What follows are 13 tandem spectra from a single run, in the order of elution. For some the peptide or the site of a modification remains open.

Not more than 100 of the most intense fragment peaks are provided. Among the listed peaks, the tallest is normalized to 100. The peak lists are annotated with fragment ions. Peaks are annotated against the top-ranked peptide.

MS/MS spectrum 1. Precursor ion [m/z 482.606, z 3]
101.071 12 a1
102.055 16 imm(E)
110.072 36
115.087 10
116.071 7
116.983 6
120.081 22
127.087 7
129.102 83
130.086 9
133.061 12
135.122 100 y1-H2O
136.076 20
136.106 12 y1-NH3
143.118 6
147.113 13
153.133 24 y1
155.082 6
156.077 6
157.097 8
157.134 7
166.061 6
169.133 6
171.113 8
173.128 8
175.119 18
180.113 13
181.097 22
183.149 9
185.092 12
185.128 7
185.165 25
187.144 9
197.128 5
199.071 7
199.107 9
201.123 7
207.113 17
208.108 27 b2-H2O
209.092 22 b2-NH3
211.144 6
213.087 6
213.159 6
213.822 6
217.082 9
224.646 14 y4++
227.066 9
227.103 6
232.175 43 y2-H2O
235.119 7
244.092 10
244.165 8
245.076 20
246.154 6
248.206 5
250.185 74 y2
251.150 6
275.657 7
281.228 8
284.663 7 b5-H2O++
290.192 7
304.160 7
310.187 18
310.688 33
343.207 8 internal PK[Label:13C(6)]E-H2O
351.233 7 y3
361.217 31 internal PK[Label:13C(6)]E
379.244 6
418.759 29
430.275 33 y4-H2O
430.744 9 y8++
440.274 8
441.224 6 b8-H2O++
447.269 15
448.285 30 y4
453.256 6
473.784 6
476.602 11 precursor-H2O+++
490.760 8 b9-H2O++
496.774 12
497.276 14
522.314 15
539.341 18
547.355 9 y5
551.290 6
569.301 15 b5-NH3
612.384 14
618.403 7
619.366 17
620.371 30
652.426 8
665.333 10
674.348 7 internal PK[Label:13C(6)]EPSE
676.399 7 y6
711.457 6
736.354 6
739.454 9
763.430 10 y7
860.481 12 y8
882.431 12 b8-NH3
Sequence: QPPK[Label:13C(6)]EPSEVPTPK[Label:13C(6)]
Est. probability: 0.99
Other contenders: -
Elemental formula: C52[13C]12H104N16O21 | Backbone bonds with an ion: 8 of 12

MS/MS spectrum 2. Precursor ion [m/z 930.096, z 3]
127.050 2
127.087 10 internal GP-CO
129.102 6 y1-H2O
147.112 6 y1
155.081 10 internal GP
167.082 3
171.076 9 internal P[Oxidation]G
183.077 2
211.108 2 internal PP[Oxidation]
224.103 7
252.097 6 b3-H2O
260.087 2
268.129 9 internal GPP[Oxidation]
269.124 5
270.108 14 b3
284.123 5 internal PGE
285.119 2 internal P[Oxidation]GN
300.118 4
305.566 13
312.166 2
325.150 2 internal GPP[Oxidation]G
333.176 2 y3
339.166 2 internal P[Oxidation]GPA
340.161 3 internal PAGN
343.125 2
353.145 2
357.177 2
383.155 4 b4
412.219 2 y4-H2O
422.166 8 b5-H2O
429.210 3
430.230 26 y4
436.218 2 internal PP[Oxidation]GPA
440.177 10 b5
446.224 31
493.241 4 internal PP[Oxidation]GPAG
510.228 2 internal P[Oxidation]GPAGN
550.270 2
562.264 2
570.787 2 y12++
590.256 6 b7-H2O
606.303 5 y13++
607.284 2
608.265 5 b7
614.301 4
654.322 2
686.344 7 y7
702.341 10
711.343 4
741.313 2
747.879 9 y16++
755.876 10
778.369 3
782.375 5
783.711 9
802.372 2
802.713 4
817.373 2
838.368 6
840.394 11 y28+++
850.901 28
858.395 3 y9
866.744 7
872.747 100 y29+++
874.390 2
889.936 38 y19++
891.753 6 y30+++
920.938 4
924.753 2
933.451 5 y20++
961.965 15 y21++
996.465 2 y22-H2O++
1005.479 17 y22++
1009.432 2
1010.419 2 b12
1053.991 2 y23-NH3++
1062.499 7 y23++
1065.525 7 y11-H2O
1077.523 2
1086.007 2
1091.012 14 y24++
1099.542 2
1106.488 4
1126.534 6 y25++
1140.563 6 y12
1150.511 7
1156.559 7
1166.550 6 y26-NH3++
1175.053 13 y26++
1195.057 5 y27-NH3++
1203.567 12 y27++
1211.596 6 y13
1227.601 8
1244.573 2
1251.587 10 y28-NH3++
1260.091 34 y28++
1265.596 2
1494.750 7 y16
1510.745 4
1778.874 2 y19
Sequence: DGPP[Oxidation]GPAGNSGSP[Oxidation]GNP[Oxidation]GIAGPKGDAGQPGEK
Est. probability: 0.30
Other contenders: DGPP[Oxidation]GPAGNSGSP[Oxidation]GNPGIAGPKGDAGQP[Oxidation]GEK (prob. 0.20); DGPP[Oxidation]GPAGNSGSPGNP[Oxidation]GIAGPKGDAGQP[Oxidation]GEK (prob. 0.20)

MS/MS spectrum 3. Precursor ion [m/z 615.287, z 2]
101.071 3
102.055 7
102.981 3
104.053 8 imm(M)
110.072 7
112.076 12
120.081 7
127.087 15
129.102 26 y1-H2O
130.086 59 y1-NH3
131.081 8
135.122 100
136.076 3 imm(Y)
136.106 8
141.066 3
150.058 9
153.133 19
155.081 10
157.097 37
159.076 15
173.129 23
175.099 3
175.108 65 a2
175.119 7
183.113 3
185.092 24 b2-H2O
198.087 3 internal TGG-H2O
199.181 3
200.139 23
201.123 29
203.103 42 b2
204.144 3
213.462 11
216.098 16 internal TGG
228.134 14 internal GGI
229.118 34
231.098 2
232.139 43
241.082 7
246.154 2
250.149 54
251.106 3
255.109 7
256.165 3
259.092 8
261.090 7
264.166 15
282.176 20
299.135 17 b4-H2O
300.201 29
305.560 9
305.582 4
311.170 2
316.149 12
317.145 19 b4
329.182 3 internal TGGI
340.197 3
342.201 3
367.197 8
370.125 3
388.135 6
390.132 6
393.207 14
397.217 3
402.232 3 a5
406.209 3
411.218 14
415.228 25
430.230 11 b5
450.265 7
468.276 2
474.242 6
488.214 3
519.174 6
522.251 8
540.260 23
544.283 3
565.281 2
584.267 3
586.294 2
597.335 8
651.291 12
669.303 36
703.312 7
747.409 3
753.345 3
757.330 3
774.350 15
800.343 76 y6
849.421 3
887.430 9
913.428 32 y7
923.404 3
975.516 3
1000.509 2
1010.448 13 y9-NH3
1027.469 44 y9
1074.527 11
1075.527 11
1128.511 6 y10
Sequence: TTGGIDDM[Oxidation]YLK
Est. probability: 0.30
Other contenders: -

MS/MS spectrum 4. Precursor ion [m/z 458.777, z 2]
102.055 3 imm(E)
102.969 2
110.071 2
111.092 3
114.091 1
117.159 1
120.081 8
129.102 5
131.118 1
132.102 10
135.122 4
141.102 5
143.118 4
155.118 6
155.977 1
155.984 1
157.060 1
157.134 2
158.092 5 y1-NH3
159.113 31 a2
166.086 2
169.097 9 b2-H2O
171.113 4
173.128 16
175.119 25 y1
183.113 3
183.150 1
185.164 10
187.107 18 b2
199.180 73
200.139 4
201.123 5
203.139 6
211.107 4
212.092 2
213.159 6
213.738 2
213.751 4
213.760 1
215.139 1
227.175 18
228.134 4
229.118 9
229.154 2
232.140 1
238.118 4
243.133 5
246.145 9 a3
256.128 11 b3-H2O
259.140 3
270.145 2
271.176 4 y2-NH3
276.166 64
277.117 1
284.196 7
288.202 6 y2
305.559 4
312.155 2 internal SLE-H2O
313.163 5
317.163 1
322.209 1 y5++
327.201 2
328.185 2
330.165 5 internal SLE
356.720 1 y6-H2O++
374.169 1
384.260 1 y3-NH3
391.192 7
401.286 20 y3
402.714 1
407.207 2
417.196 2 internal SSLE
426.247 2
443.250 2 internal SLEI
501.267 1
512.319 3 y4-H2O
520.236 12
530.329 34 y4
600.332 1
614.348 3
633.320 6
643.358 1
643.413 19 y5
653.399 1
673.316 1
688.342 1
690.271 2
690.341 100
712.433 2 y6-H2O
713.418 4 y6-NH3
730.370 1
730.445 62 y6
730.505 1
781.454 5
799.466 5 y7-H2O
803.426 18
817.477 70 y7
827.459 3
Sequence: VSSLEILR
Est. probability: 0.99
Other contenders: -
Elemental formula: C40H73N11O13 | Backbone bonds with an ion: 7 of 7

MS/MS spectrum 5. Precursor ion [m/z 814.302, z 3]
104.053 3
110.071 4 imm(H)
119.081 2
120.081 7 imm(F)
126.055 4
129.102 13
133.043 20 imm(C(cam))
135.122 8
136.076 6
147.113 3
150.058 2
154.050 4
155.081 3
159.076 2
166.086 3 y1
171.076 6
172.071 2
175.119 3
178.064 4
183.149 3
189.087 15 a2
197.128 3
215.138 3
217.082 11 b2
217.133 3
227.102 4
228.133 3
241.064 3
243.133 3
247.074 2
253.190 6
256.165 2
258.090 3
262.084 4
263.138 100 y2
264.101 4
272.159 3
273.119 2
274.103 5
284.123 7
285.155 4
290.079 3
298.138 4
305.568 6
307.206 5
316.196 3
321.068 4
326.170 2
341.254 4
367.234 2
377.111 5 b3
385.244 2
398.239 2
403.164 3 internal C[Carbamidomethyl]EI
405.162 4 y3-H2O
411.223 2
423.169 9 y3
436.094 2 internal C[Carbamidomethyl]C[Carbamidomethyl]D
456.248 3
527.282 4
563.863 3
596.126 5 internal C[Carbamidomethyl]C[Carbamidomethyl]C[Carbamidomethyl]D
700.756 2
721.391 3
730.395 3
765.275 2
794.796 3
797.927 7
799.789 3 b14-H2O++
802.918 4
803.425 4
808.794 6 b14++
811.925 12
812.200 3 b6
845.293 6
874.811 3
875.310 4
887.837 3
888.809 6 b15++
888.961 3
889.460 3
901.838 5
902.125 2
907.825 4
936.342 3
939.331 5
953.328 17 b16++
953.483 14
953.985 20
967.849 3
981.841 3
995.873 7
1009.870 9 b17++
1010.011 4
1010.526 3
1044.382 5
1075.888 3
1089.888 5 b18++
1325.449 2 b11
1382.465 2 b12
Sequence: SEC[Carbamidomethyl]C[Carbamidomethyl]C[Carbamidomethyl]DGGRGWGPHC[Carbamidomethyl]EIC[Carbamidomethyl]PF
Est. probability: 0.99
Other contenders: -
Elemental formula: C98H141N31O33S5 | Backbone bonds with an ion: 11 of 19

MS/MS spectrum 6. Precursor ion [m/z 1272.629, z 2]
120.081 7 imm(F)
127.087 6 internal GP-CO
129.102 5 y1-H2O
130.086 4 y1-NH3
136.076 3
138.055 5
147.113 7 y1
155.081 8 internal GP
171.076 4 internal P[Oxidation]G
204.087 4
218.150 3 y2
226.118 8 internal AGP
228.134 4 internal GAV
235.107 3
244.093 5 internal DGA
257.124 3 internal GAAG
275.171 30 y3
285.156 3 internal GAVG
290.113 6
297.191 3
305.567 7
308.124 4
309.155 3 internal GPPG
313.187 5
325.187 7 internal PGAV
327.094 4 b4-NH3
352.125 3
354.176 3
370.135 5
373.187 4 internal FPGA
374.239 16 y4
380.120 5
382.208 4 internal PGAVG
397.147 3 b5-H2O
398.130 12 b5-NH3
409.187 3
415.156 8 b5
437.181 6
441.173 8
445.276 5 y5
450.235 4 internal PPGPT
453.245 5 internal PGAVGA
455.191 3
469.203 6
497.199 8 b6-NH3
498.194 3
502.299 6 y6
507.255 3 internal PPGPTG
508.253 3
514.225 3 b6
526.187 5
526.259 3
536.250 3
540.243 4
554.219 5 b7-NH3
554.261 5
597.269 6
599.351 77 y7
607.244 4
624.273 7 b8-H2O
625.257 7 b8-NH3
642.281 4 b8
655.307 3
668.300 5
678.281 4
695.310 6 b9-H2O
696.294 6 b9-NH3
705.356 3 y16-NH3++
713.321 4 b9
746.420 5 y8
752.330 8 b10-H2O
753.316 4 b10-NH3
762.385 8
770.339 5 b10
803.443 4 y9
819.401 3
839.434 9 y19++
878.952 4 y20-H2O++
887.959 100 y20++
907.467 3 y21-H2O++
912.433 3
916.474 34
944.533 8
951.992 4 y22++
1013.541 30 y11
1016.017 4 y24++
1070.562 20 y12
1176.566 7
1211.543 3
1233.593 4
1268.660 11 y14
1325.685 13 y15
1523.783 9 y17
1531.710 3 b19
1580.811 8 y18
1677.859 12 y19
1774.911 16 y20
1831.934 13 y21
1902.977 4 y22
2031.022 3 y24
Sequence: GNDGAVGAAGPPGPTGPTGPP[Oxidation]GFPGAVGAK
Est. probability: 0.70
Other contenders: -

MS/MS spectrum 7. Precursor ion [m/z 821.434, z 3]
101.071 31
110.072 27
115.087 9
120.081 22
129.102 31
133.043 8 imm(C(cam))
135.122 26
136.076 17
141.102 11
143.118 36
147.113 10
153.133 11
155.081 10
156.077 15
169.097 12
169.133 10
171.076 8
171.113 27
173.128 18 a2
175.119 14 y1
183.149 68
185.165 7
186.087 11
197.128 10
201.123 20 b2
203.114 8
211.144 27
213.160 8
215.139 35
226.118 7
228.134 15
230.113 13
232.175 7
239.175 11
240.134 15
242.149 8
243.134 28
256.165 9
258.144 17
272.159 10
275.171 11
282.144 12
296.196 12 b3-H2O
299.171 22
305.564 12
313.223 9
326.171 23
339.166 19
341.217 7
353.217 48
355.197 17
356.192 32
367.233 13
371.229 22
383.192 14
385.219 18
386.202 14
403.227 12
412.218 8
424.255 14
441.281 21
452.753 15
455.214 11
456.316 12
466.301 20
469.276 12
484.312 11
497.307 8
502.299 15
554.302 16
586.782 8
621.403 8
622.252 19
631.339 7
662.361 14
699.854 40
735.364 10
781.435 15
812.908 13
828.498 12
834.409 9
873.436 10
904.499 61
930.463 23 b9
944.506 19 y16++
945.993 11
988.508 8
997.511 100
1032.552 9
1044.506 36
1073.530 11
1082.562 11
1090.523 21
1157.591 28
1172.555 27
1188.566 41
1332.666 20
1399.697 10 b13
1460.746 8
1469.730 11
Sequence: VTIN[Deamidated]GSIM[Oxidation]PVC[Carbamidomethyl]LPRKEAASLMR as its M+2 isotope
Est. probability: 0.25
Other contenders: -

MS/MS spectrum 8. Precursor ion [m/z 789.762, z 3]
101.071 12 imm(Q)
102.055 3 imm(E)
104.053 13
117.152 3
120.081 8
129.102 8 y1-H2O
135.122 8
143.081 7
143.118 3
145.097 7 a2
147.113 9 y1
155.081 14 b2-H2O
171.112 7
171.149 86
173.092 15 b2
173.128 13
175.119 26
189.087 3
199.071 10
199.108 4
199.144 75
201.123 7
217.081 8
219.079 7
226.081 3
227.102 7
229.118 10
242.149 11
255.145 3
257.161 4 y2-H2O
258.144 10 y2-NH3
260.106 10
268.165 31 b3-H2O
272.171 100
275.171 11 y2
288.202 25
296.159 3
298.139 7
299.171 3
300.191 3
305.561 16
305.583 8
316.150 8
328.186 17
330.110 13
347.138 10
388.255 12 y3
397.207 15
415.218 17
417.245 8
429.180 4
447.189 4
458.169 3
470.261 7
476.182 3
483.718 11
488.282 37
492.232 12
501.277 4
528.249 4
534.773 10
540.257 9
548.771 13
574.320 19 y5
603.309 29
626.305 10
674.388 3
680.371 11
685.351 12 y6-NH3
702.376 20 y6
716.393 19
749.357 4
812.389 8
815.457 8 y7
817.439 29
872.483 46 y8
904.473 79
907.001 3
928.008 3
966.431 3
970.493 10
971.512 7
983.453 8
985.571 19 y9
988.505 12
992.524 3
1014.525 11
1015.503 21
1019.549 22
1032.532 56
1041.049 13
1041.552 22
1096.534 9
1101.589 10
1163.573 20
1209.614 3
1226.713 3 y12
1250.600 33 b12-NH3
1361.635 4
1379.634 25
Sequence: ATLPEADRERGAILGIQGEIQK as its M+2 isotope
Est. probability: 0.90
Other contenders: -
Elemental formula: C101H173N31O34 | Backbone bonds with an ion: 10 of 21

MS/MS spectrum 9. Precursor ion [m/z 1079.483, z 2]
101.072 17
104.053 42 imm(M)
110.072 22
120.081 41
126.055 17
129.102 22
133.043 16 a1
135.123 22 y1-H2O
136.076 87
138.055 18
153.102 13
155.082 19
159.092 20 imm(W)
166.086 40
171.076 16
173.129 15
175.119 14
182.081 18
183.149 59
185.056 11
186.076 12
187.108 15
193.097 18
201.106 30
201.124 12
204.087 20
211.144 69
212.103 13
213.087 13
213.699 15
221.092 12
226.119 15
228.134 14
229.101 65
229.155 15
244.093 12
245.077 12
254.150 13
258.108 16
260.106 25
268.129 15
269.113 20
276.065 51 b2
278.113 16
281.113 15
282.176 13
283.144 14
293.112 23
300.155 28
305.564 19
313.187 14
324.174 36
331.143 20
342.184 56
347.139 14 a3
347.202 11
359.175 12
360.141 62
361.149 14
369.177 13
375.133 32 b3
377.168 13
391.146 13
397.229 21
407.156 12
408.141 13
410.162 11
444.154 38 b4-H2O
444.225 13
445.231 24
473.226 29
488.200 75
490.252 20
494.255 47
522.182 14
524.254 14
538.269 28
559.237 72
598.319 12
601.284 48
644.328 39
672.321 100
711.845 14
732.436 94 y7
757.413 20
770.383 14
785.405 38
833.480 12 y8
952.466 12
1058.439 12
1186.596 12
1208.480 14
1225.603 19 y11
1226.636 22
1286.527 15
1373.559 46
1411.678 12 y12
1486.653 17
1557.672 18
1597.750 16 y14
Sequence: C[Carbamidomethyl]DVSVGEWTMC[Carbamidomethyl]TPPTGINK[Label:13C(6)]
Est. probability: 0.80
Other contenders: -

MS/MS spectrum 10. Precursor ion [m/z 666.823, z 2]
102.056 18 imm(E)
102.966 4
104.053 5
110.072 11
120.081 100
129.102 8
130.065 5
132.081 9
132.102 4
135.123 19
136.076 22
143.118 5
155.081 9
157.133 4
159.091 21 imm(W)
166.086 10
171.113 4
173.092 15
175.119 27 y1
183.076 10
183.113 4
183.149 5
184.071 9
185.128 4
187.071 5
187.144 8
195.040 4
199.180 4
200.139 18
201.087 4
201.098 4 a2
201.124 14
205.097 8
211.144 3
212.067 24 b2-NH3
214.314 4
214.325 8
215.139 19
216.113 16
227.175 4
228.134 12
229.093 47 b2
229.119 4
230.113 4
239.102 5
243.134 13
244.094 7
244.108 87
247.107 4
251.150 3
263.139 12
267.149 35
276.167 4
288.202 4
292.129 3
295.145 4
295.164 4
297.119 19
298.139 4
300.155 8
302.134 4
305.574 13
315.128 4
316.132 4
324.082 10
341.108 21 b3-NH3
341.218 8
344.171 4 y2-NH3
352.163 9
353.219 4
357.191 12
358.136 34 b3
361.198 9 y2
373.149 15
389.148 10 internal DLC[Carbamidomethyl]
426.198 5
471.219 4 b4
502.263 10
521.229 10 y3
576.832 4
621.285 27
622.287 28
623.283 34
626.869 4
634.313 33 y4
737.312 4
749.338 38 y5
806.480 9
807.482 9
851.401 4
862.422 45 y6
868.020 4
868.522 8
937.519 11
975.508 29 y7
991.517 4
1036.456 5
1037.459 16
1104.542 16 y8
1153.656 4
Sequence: NNELLDLC[Carbamidomethyl]WR
Est. probability: 0.99
Other contenders: -
Elemental formula: C57H89N17O18S | Backbone bonds with an ion: 8 of 9

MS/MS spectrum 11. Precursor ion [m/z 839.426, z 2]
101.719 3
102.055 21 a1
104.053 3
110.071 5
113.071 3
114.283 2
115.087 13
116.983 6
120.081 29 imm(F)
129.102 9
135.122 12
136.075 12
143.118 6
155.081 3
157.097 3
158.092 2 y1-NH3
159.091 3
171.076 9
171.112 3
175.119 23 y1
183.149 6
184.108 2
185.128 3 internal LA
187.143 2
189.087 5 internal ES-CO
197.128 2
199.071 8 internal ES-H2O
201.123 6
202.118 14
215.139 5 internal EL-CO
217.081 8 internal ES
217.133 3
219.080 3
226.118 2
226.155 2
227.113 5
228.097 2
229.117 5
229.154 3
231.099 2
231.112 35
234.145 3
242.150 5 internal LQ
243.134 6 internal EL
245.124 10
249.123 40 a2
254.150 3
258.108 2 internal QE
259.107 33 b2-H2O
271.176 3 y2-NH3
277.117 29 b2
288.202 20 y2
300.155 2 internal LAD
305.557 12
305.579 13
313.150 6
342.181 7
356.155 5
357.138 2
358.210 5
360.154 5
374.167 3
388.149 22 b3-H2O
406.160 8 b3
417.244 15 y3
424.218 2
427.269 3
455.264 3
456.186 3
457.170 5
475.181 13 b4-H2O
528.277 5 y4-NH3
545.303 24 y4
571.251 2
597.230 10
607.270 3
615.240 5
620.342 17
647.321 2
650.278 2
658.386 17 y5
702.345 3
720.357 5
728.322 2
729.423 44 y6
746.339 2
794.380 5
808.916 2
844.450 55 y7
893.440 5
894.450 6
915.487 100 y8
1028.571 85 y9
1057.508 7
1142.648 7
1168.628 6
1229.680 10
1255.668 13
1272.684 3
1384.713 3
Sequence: EFESRLADALQELR as its M+1 isotope
Est. probability: 0.90
Other contenders: -
Elemental formula: C72H117N21O25 | Backbone bonds with an ion: 11 of 13

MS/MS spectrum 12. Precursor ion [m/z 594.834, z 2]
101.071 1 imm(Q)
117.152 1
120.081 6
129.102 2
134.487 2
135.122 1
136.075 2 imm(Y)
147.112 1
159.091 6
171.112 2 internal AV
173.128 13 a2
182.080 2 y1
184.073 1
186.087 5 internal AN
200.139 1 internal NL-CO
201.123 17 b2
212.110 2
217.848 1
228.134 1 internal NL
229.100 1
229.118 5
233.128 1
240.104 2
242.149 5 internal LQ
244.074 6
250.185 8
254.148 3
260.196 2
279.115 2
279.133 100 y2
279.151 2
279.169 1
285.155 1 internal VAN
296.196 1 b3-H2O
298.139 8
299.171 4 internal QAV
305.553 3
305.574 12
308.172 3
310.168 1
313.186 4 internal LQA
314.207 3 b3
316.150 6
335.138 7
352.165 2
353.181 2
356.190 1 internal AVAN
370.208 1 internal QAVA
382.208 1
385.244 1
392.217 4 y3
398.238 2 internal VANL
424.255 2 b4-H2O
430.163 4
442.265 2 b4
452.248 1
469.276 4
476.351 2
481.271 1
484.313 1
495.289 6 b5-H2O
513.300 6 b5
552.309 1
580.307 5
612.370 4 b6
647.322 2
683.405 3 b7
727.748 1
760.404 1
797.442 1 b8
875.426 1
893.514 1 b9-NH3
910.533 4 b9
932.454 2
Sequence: SLLQAVANLPY
Est. probability: 0.99
Other contenders: -
Elemental formula: C55H89N13O16 | Backbone bonds with an ion: 9 of 10

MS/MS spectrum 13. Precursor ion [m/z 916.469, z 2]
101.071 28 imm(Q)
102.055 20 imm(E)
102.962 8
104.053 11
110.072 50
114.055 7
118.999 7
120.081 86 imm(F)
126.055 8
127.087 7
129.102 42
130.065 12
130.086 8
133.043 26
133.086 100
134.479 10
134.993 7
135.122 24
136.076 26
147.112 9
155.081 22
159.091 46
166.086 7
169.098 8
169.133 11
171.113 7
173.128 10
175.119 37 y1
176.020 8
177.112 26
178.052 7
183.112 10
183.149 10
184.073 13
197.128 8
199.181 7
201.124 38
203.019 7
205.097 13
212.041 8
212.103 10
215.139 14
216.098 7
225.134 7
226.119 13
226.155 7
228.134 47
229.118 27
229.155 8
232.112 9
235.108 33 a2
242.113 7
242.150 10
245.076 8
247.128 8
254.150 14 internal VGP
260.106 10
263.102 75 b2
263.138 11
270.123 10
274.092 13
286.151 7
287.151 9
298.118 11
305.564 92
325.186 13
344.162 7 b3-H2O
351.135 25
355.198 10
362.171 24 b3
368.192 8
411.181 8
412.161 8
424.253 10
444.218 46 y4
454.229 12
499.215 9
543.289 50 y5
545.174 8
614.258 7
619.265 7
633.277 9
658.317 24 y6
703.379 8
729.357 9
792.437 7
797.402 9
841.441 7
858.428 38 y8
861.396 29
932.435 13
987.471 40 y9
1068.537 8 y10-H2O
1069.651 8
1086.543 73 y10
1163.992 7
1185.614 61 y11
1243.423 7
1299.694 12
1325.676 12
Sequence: DFVQRVVESLDVGPDR as its M+1 isotope
Est. probability: 0.90
Other contenders: DFVQ[Deamidated]RVVESLDVGPDR (prob. 0.05)
Elemental formula: C79H127N23O27 | Backbone bonds with an ion: 10 of 15

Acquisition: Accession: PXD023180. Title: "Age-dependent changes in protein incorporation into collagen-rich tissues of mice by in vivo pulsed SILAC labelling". The sample under study is from Mus musculus. Sample details: treatment: pulsed SILAC heavy lysine diet. Proteins were subjected to digestion with trypsin. Fragmentation was carried out by HCD.